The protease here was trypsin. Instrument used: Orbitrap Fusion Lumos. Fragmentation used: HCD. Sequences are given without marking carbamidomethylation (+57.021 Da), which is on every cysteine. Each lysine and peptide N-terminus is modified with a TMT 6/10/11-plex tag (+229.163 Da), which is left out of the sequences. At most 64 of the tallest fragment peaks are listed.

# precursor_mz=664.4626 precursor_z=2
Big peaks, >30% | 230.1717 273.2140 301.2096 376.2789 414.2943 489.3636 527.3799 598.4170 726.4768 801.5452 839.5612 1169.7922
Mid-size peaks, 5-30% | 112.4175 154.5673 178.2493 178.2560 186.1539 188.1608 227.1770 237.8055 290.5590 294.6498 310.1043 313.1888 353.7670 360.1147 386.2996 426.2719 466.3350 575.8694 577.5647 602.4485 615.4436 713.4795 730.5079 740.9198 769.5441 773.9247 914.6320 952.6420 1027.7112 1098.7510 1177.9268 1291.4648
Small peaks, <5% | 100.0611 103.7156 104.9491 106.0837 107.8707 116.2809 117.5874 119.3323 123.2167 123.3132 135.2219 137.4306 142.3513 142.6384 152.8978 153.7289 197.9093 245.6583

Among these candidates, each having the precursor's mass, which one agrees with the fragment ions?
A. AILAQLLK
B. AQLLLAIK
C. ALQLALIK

Best fit: A

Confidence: 99%
Ions assigned:
internal IL: 227.18
tag ion: 230.17
a1: 273.21
b1: 301.21
internal LAQ: 313.19
y1: 376.28
a2: 386.30
b2: 414.29
internal ILAQ: 426.27
y2: 489.36
b3: 527.38
b4: 598.42
y3: 602.45
y4-NH3: 713.48
b5: 726.48
y4: 730.51
y5: 801.55
b6: 839.56
y6: 914.63
b7: 952.64
y7: 1027.71